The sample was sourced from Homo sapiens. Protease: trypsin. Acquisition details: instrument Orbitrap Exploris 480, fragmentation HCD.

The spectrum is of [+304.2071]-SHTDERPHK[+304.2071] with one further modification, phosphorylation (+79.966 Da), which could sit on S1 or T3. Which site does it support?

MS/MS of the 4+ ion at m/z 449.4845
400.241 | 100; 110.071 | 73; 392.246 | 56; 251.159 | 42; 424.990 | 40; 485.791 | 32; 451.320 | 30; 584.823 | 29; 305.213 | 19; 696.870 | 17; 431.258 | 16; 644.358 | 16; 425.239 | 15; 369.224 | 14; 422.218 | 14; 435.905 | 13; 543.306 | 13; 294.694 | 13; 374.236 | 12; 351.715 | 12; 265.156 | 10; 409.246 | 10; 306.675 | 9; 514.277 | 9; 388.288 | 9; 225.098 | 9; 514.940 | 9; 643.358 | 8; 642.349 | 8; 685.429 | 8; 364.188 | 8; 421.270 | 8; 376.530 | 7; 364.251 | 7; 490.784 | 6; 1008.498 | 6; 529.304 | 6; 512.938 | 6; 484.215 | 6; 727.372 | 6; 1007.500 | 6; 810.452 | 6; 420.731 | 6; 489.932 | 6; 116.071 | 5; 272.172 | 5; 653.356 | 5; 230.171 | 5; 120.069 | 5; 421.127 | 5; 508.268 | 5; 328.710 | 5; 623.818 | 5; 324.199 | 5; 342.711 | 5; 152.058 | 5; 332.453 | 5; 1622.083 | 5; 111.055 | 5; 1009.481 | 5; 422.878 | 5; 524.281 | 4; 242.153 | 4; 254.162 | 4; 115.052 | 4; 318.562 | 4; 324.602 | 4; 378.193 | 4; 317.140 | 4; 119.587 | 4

A modification at T3 accounts for b2++ at 265.156, b1 at 392.246 and b2 at 529.304, whereas one at S1 does not. The residue carrying it is T3: [+304.2071]-SHT[+79.9663]DERPHK[+304.2071].

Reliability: very high, 99%
Assignments:
m/z 451.320: y1
m/z 294.694: y2++
m/z 685.429: y3
m/z 421.270: y4++
m/z 485.791: y5++
m/z 324.199: y5+++
m/z 543.306: y6++
m/z 422.878: y7+++
m/z 392.246: b1
m/z 529.304: b2
m/z 265.156: b2++
m/z 584.823: y7-H3PO4++
m/z 653.356: y8-H3PO4++
m/z 306.675: b3-H3PO4++
m/z 727.372: b4-H3PO4
m/z 364.188: b4-H3PO4++
m/z 623.818: b8-H3PO4++
m/z 364.251: a1
m/z 424.990: precursor-H3PO4++++
m/z 254.162: int RP
m/z 110.071: imm H
m/z 305.213: intact tag
m/z 425.239: precursor-H3PO4++++ isotope